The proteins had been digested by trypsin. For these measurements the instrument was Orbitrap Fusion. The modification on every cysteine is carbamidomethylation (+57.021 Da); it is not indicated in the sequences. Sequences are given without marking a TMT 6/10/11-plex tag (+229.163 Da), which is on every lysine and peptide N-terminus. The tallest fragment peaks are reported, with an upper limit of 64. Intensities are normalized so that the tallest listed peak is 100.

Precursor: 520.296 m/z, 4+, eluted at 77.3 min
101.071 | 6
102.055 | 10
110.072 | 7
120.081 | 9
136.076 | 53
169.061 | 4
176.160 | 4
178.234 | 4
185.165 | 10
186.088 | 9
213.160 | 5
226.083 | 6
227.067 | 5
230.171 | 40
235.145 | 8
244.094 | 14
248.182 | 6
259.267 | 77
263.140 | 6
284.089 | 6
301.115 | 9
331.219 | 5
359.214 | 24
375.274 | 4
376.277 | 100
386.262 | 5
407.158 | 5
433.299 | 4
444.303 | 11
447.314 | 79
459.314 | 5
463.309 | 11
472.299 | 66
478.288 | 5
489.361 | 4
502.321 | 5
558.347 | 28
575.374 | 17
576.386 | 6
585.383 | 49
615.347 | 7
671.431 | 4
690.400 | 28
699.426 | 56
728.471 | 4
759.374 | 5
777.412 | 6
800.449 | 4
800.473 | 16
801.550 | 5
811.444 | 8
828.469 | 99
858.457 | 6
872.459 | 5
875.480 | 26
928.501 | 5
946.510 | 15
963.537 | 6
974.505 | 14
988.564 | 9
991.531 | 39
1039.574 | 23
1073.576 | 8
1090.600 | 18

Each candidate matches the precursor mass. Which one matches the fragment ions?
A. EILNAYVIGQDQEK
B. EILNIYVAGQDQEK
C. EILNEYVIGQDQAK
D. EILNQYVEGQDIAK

Choice C (EILNEYVIGQDQAK). Compare the matched b and y ions: 5 for A, 5 for B, 13 for C and 6 for D.

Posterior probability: 0.99
Labelled peaks: 101.071 Imm-Q, 102.055 Imm-E, 136.076 Imm-Y, 185.165 internal-VI-28, 186.088 internal-GQ, 213.160 internal-VI, 226.083 internal-NE-18, 230.171 cleaved tag, 235.145 internal-YV-28, 244.094 internal-NE, 263.140 internal-YV, 301.115 internal-GQD, 331.219 a1, 359.214 b1, 376.277 y1, 407.158 internal-NEY, 444.303 a2, 447.314 y2, 472.299 b2, 558.347 y3-17, 575.374 y3, 585.383 b3, 671.431 a4, 690.400 y4, 699.426 b4, 800.449 y5-18, 800.473 a5, 811.444 b5-17, 828.469 b5, 858.457 y6-17, 875.480 y6, 963.537 a6, 974.505 b6-17, 988.564 y7, 991.531 b6, 1073.576 b7-17, 1090.600 b7